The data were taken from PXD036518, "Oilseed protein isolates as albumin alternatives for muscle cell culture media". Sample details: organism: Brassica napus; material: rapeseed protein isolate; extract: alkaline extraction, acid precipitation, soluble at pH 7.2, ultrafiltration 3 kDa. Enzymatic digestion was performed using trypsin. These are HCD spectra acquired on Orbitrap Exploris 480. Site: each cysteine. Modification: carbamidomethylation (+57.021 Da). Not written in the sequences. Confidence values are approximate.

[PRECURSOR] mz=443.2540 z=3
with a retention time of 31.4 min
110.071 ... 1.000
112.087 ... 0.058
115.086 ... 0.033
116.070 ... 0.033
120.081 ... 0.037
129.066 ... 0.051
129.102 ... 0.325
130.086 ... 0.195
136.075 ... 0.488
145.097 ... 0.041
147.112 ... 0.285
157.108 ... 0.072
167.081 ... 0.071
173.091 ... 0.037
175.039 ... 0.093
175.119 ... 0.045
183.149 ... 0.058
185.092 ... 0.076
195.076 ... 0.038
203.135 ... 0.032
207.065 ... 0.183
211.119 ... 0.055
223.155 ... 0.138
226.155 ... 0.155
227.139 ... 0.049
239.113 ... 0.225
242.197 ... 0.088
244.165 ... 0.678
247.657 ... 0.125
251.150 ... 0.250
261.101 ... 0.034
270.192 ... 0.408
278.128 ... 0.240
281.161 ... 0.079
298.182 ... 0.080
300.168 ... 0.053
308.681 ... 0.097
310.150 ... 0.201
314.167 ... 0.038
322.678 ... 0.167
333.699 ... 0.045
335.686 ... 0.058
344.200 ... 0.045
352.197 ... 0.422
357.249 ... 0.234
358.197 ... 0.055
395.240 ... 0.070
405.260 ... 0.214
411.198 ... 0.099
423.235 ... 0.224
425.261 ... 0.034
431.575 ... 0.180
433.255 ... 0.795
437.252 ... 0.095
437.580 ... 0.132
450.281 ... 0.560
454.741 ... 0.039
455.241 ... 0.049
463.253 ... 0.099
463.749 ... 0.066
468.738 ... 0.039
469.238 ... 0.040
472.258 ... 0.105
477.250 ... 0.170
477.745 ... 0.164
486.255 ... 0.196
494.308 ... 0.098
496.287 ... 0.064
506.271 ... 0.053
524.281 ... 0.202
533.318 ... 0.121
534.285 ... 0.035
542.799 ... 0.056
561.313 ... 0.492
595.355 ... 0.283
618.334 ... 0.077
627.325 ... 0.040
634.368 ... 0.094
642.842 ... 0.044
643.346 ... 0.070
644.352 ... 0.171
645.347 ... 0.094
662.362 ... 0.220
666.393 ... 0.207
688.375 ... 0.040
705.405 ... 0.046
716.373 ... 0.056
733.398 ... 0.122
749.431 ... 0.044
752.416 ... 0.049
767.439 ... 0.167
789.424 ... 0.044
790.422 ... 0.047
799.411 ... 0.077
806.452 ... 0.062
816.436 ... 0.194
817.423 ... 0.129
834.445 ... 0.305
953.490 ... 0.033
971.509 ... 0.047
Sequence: RIYQTATHLPK
Estimated probability: 99%
Theoretical neutral mass: 1326.7408 Da
Observed mass: 1326.740 Da
Cleavage: one end was not made by the enzyme
Order taken from the database: R1-I2
Assigned peaks: {"110.071": "imm H", "112.087": "imm R-NH3", "129.102": "y1-H2O", "130.086": "y1-NH3", "136.075": "imm Y", "145.097": "int TA-CO", "147.112": "y1", "173.091": "int TA", "211.119": "int TH-CO", "223.155": "int HL-CO", "226.155": "y2-H2O", "227.139": "y2-NH3", "239.113": "int TH", "242.197": "a2", "244.165": "y2", "247.657": "y4²⁺", "251.150": "int HL", "270.192": "b2", "281.161": "b4²⁺", "298.182": "y5²⁺", "310.150": "int ATH", "322.678": "b5-H2O²⁺", "333.699": "y6²⁺", "352.197": "int THL", "357.249": "y3", "358.197": "b6-H2O²⁺", "405.260": "a3", "411.198": "int TATH", "423.235": "int ATHL", "433.255": "b3", "437.252": "precursor-H2O³⁺", "437.580": "precursor-NH3³⁺", "477.250": "b8-H2O²⁺", "477.745": "b8-NH3²⁺", "486.255": "b8²⁺", "494.308": "y4", "533.318": "a4", "534.285": "b9-NH3²⁺", "542.799": "b9²⁺", "561.313": "b4", "595.355": "y5", "634.368": "a5", "644.352": "b5-H2O", "662.362": "b5", "666.393": "y6", "705.405": "a6", "716.373": "b6-NH3", "733.398": "b6", "749.431": "y7-H2O", "767.439": "y7", "806.452": "a7", "816.436": "b7-H2O", "817.423": "b7-NH3", "834.445": "b7", "953.490": "b8-H2O", "971.509": "b8"}